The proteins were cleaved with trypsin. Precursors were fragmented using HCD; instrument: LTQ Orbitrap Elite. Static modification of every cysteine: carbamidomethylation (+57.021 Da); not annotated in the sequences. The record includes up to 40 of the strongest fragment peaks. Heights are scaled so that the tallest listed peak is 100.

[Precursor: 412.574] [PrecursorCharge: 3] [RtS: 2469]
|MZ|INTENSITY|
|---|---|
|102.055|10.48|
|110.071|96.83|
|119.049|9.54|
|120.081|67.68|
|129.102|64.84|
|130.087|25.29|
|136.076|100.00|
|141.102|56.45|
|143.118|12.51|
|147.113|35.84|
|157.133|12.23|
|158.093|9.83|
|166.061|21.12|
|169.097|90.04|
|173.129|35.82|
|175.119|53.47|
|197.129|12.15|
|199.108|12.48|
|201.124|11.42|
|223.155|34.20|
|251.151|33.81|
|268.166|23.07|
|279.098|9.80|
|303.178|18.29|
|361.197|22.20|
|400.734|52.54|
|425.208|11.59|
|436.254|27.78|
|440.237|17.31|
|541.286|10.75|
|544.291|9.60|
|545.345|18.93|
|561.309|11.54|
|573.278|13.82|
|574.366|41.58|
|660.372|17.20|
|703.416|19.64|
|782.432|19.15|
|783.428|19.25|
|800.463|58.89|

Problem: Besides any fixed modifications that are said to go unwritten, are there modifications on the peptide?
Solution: Nope.

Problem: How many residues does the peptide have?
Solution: A total of 12 residues.

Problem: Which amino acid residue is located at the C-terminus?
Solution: It is arginine (R).

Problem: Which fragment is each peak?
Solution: imm(E) (102.055) | a2 (141.102) | y1-NH3 (158.093) | b2 (169.097) | y1 (175.119) | b3 (268.166) | y7 2+ (400.734) | b5 (436.254) | y5 (574.366) | y6 (703.416) | y7-NH3 (783.428) | y7 (800.463)

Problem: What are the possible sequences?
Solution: PAVPAPESAIKR (confidence 0.99)

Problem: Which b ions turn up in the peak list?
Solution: b2, b3 and b5.